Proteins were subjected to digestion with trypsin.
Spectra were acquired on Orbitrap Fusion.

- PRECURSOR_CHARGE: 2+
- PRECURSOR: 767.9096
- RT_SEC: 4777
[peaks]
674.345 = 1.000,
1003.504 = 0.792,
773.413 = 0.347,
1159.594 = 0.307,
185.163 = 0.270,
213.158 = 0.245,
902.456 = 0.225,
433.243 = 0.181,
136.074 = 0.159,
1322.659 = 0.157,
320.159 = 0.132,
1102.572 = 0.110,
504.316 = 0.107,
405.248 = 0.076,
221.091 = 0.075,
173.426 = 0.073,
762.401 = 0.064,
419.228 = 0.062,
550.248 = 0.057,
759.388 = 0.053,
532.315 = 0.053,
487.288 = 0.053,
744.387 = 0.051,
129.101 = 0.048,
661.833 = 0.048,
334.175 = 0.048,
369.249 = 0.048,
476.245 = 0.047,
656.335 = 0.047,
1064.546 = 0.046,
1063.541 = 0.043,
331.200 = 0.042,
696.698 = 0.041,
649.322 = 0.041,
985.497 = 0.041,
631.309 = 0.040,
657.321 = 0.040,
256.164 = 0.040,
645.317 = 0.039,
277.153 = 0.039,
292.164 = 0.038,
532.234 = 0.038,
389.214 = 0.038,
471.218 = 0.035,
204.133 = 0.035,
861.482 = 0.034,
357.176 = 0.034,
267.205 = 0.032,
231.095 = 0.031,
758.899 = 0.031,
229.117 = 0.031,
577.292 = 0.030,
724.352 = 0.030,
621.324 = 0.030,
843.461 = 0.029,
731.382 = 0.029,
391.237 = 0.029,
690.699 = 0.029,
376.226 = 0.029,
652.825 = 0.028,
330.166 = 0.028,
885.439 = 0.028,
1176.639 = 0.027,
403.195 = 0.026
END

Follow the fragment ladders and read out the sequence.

The neutral mass is 1533.805 Da for the 2+ precursor at m/z 767.9096.

y series | from C-terminus | start H2O + H+ (19.018):
y2 204.133: +185.115 = a gap that fits G + K (order open)
y4 389.214: +185.081 = a gap that fits A + N, or G + Q (order open)
y5 476.245: +87.031 = S
y6 577.292: +101.047 = T
y7 674.345: +97.053 = P
y8 773.413: +99.068 = V
y9 902.456: +129.043 = E
y10 1003.504: +101.048 = T
y11 1102.572: +99.068 = V
y12 1159.594: +57.022 = G
y13 1322.659: +163.065 = Y
End of the y ladder to MH+: 212.15 = a gap that fits L/I + V (order open)

Starting from a proton (1.007), the b series reads from the N-terminus:
b2 213.158: +212.151 = a gap that fits L/I + V (order open)
b3 376.226: +163.068 = Y
b4 433.243: +57.017 = G
b5 532.315: +99.072 = V
b7 762.401: +230.086 = a gap that fits E + T (order open)

From these steps alone: [212.151]YGVTEVPTS[185.081][185.115].

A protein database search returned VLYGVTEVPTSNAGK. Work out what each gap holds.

Gap 212.151 -> VL (212.152)
Gap 185.081 -> NA (185.080)
Gap 185.115 -> GK (185.116)
The peptide's calculated mass is 1533.804 Da.

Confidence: 99%
Annotated peaks: 129.101 -> y1-18, 136.074 -> immonium Y, 185.163 -> a2, 204.133 -> y2, 213.158 -> b2, 221.091 -> int. YG, 229.117 -> int. EV, 231.095 -> int. TE, 277.153 -> int. LY, 320.159 -> int. YGV, 330.166 -> int. VTE, 334.175 -> int. LYG, 376.226 -> b3, 389.214 -> y4, 405.248 -> a4, 433.243 -> b4, 471.218 -> int. PTSNA, 476.245 -> y5, 504.316 -> a5, 532.315 -> b5, 577.292 -> y6, 652.825 -> y13-18^2+, 656.335 -> y7-18, 657.321 -> y7-17, 661.833 -> y13^2+, 674.345 -> y7, 744.387 -> b7-18, 758.899 -> parent-18^2+, 759.388 -> parent-17^2+, 762.401 -> b7, 773.413 -> y8, 843.461 -> b8-18, 885.439 -> y9-17, 902.456 -> y9, 985.497 -> y10-18, 1003.504 -> y10, 1102.572 -> y11, 1159.594 -> y12, 1322.659 -> y13